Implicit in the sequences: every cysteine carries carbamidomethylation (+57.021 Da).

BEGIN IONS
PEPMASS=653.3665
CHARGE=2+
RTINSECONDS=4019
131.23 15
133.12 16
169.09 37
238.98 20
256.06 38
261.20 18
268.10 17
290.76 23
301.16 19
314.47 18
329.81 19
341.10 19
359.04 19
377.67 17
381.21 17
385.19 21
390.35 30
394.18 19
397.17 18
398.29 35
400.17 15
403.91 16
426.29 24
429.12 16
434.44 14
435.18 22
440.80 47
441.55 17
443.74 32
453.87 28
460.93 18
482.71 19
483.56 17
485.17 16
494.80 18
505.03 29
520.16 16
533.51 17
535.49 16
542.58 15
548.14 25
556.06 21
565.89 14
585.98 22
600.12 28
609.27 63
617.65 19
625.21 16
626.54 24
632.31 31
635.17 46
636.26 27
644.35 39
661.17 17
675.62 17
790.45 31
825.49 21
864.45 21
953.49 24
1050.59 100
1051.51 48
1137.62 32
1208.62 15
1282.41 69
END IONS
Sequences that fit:
1. PASPYEIIFLR	confident
Modifications: none
Monoisotopic mass: 1304.7129 Da
Mass error: +4.3 ppm
Bond coverage: 6 of 10
Observed mass: 1304.718 Da
Termini: one end was not made by the enzyme
Labelled peaks:
169.09: b2
256.06: b3
435.18: y3
644.35: p-H2O²⁺
790.45: y6
953.49: y7
1050.59: y8
1051.51: y8 13C
1137.62: y9
1208.62: y10

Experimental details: Organism: Sus scrofa domesticus. Extracellular vesicles isolated by differential ultracentrifugation and 0.22 µm filtration; lysed in 8 M urea, trypsin digested; nano-LC C18 75 min gradient on UltiMate 3000 coupled to Orbitrap Fusion Lumos, positive mode, data-dependent acquisition. Conditions of this sample: strain: Duroc; material: seminal plasma extracellular vesicles; method: nano-LC C18, Orbitrap Fusion Lumos, positive mode, data-dependent acquisition. Proteins were digested with trypsin. Fragmentation | HCD. MS2 resolution: low (0.5 m/z tolerance).